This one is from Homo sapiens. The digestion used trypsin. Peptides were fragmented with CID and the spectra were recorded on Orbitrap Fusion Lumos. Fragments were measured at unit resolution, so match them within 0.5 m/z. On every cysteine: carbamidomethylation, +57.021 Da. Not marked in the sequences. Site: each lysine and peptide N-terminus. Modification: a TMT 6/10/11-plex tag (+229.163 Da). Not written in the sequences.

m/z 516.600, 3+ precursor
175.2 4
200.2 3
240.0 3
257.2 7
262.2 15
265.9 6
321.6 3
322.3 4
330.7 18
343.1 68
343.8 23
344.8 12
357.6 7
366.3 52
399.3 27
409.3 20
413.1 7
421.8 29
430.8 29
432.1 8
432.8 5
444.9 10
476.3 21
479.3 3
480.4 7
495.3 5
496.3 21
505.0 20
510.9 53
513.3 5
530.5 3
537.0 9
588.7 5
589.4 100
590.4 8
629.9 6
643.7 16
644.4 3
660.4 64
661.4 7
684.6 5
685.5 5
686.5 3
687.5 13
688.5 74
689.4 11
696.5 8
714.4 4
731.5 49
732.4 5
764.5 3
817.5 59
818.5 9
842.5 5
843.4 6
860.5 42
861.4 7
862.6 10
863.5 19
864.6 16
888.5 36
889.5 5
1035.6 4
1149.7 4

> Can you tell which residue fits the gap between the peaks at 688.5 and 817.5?
The match is glutamate (E): gap 129.0, residue mass 129.0.

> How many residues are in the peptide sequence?
Peptide length = 11 residues.

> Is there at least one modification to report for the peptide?
No, nothing to report.

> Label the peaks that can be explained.
175.2 -> y1 | 262.2 -> y2 | 399.3 -> y3 | 200.2 -> y3²⁺ | 513.3 -> y4 | 257.2 -> y4²⁺ | 660.4 -> y5 | 330.7 -> y5²⁺ | 731.5 -> y6 | 366.3 -> y6²⁺ | 860.5 -> y7 | 430.8 -> y7²⁺ | 480.4 -> y8²⁺ | 537.0 -> y9²⁺ | 476.3 -> b2 | 589.4 -> b3 | 688.5 -> b4 | 817.5 -> b5 | 409.3 -> b5²⁺ | 888.5 -> b6 | 444.9 -> b6²⁺ | 1035.6 -> b7 | 1149.7 -> b8 | 643.7 -> b9²⁺ | 687.5 -> b10²⁺ | 495.3 -> y4-H2O | 496.3 -> y4-NH3 | 714.4 -> y6-NH3 | 842.5 -> y7-H2O | 843.4 -> y7-NH3 | 421.8 -> y7-H2O²⁺ | 510.9 -> precursor-H2O³⁺ | 590.4 -> b3 isotope | 661.4 -> y5 isotope | 689.4 -> b4 isotope | 732.4 -> y6 isotope | 818.5 -> b5 isotope | 861.4 -> y7 isotope | 889.5 -> b6 isotope

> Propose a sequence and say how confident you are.
MDLVEAFNHSR
Estimated probability: 99%